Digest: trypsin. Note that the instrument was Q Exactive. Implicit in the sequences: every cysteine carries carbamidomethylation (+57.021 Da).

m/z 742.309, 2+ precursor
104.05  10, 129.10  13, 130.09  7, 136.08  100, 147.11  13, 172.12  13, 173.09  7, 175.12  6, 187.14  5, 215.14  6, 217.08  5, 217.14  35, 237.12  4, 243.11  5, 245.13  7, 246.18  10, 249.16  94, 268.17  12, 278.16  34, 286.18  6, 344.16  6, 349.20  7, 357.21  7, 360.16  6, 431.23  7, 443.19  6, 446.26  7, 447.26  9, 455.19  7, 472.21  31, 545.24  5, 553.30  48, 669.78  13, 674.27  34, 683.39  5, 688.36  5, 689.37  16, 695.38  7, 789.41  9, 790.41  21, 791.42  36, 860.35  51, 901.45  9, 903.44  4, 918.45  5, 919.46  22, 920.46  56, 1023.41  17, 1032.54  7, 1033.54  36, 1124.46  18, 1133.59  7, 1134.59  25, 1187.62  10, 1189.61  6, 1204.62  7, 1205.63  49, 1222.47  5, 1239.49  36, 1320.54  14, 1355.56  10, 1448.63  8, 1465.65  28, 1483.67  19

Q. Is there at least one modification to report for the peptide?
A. No, nothing to report.

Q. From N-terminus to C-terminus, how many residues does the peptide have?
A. 11 residues long.

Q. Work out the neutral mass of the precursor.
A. The calculation (m/z − 1.00728) × 2 returns 1482.603 Da.

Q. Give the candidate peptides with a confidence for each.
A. MIDTYWSDHCR
Estimated confidence: almost certain
Not ruled out: nothing close

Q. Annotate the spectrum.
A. {"y1": 175.12, "y3": 472.21, "y5": 674.27, "y6": 860.35, "y7": 1023.41, "y8": 1124.46, "y9": 1239.49, "b2": 245.13, "b3": 360.16, "y3-17": 455.19, "y9-17": 1222.47, "b4-18": 443.19, "a2": 217.14, "immonium M": 104.05, "immonium Y": 136.08}

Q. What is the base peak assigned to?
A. You are looking at immonium Y at m/z 136.08, which corresponds to the immonium ion of tyrosine.

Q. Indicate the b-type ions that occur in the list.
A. b2 and b3.

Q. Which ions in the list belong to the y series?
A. y1, y3, y5, y6, y7, y8 and y9.

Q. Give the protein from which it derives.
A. Phosphoribosylformylglycinamidine synthase (TPHV1_270015, A0A0B7GUA7, Treponema phagedenis), residues 209 to 219; it is shared, with other genes numbering 1.